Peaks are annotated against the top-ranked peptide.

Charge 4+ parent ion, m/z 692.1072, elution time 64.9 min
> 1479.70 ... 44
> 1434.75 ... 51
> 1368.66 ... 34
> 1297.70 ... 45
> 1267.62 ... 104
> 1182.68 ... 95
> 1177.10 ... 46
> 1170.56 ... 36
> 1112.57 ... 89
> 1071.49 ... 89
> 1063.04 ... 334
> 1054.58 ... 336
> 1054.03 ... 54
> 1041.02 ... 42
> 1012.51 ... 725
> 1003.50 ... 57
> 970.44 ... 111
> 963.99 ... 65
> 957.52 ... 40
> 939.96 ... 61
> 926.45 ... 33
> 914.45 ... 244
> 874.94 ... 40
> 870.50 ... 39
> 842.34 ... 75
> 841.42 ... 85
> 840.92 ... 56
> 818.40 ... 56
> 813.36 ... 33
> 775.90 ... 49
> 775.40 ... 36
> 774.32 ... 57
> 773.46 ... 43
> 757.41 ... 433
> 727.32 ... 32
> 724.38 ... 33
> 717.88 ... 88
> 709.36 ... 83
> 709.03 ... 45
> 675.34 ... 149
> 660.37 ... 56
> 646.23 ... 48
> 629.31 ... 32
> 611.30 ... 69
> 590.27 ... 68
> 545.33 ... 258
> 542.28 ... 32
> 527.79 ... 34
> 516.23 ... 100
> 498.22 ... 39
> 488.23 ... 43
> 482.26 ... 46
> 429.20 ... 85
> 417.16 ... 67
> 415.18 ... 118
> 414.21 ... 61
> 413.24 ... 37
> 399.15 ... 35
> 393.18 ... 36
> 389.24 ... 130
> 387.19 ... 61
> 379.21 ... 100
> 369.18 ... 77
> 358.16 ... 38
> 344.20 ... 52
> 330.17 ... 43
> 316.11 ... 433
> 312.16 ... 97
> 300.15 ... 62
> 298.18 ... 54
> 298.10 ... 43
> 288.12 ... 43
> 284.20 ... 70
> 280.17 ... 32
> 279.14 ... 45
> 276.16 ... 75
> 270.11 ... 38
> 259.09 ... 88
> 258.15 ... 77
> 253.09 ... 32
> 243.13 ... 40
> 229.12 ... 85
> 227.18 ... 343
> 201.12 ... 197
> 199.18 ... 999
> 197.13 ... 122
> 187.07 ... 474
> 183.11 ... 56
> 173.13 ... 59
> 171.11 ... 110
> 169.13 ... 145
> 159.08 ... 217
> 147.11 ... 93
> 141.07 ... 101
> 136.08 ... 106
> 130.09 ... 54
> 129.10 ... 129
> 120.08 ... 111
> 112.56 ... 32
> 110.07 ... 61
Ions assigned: 110.07 imm. H, 120.08 imm. F, 129.10 y1-H2O, 130.09 y1-NH3, 147.11 y1, 159.08 int GE-CO, 169.13 int PV-CO, 171.11 int LG, 173.13 int VT-CO, 183.11 int VT-H2O, 187.07 int GE, 197.13 int PV, 199.18 a2, 201.12 int VT, 227.18 b2, 229.12 int EV, 243.13 int LE, 253.09 int DH, 258.15 y2-H2O, 259.09 int EE, 270.11 int PDG, 276.16 y2, 280.17 int VTP-H2O, 284.20 b3, 298.10 int GEE-H2O, 298.18 int VTP, 300.15 int LGE, 312.16 int EVT-H2O, 316.11 int GEE, 330.17 int EVT, 344.20 int PVF, 358.16 int EEV, 369.18 int PDGV, 379.21 y7^2, 389.24 y3, 413.24 b4, 415.18 int GEEV, 429.20 int LGEE, 482.26 int PDGVL, 527.79 y10^2, 542.28 b5, 545.33 y5, 590.27 int PVFMD, 611.30 int PDGVLE, 675.34 y18^3, 709.03 y19^3, 709.36 y19^3 M+1, 717.88 y13^2, 724.38 b7-H2O, 727.32 int PVFMDH, 757.41 y7, 775.40 y14^2, 775.90 y14^2 M+1, 840.92 y15^2, 841.42 y15^2 M+1, 870.50 y8, 914.45 y16^2, 939.96 b17-NH3^2, 957.52 y9, 963.99 y17^2, 1003.50 y18-H2O^2, 1012.51 y18^2, 1054.03 y19-H2O^2, 1054.58 y10, 1063.04 y19^2, 1112.57 y20^2, 1177.10 y21^2, 1182.68 y11, 1297.70 y12, 1434.75 y13
Candidate peptides:
* ILGEEVTPVFMDHDKPSLPDGVLEK (secure, 99%)
Mods: none | Chemical formula: C124H197N29O40S | Monoisotopic mass: 2764.3993 Da | Precursor error: +0.1 ppm | Cleavages seen: 21 of 24 | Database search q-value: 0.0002 | Stretches of unproven order: P19-D20, G21-V22

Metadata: enzyme=trypsin. MS/MS on Orbitrap Exploris 480, fragmentation by HCD.